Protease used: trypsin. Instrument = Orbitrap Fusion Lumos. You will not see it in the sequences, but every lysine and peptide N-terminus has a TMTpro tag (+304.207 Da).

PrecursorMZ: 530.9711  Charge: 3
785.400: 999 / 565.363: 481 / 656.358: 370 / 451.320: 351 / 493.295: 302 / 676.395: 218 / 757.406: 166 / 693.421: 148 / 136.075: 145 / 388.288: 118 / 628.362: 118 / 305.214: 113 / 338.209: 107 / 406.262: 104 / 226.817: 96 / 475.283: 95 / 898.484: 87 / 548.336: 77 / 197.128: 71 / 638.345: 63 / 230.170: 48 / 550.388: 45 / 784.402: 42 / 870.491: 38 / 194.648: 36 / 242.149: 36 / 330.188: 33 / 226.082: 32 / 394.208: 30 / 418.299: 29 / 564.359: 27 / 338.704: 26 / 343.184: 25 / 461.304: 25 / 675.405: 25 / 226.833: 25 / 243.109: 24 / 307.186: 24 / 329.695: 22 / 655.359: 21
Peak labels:
y1 +K: 451.320
y2 +N: 565.363
y3 +Q: 693.421
b1 +T: 406.262
b2 +S: 493.295
b3 +Y: 656.358
b4 +E: 785.400
b5 +I: 898.484
y2-NH3: 548.336
y3-NH3: 676.395
y3-NH3 2+: 338.704
b2-H2O: 475.283
b3-H2O: 638.345
a3: 628.362
a4: 757.406
a5: 870.491
internal-IQ: 242.149
internal-QN: 243.109
immonium Y: 136.075
cleaved tag: 305.214
Candidate: TSYEIQNK (99%)
Elemental formula: C58[13C]14H117N13[15N]4O22
Calculated mass: 1589.8910 Da
Precursor mass error: +0.3 ppm
Matched intensity: 82%
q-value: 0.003
Observed mass: 1589.891 Da
Residues the ladder does not order: none